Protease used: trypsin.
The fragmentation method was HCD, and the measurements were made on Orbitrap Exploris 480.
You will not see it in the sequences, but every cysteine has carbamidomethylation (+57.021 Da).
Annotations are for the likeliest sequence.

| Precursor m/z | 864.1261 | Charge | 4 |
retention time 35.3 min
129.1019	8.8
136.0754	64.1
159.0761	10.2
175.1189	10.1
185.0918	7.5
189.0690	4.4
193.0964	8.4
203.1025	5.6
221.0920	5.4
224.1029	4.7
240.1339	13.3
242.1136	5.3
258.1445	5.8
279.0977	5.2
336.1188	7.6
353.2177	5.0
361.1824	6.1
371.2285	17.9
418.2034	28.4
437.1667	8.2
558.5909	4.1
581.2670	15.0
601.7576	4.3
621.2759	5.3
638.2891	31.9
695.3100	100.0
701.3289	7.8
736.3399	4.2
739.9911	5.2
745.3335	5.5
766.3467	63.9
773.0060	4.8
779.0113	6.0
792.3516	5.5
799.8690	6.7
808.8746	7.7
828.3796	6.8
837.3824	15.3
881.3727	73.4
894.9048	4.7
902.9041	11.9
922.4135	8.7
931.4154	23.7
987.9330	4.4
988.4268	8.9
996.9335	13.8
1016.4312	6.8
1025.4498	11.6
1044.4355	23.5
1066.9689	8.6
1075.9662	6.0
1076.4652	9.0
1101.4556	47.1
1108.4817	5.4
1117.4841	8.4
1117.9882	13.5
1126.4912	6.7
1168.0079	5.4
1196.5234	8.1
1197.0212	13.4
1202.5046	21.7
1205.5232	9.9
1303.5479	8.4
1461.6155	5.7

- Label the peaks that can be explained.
  175.1189 = y1 | 361.1824 = y3 | 418.2034 = y4 | 581.2670 = y5 | 638.2891 = y6 | 695.3100 = y7 | 766.3467 = y8 | 881.3727 = y9 | 1044.4355 = y10 | 1101.4556 = y11 | 1202.5046 = y12 | 601.7576 = y12++ | 1303.5479 = y13 | 1461.6155 = y15 | 258.1445 = b2 | 371.2285 = b3 | 701.3289 = b13++ | 808.8746 = b15++ | 837.3824 = b16++ | 558.5909 = b16+++ | 902.9041 = b17++ | 931.4154 = b18++ | 621.2759 = b18+++ | 996.9335 = b19++ | 1025.4498 = b20++ | 1075.9662 = b21++ | 1126.4912 = b22++ | 1205.5232 = b24++ | 240.1339 = b2-H2O | 353.2177 = b3-H2O | 799.8690 = b15-H2O++ | 828.3796 = b16-H2O++ | 922.4135 = b18-H2O++ | 987.9330 = b19-H2O++ | 988.4268 = b19-NH3++ | 1016.4312 = b20-H2O++ | 1066.9689 = b21-H2O++ | 1117.4841 = b22-H2O++ | 1117.9882 = b22-NH3++ | 1168.0079 = b23-H2O++ | 1196.5234 = b24-H2O++ | 1197.0212 = b24-NH3++ | 159.0761 = int(GT) | 185.0918 = int(TT-H2O) | 189.0690 = int(GM) | 193.0964 = int(GY-CO) | 203.1025 = int(TT) | 221.0920 = int(GY) | 279.0977 = int(YD) | 336.1188 = int(GYD) | 437.1667 = int(TGYD) | 136.0754 = Imm-Y | 1076.4652 = b21++ isotope

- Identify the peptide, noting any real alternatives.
  EKLPGHHDQSSGQSQGMGMGTTTGYDAGGYGGER
P(correct): 99%
Other possibilities: none

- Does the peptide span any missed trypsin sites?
  Yes, 1; the enzyme did not cut after K2.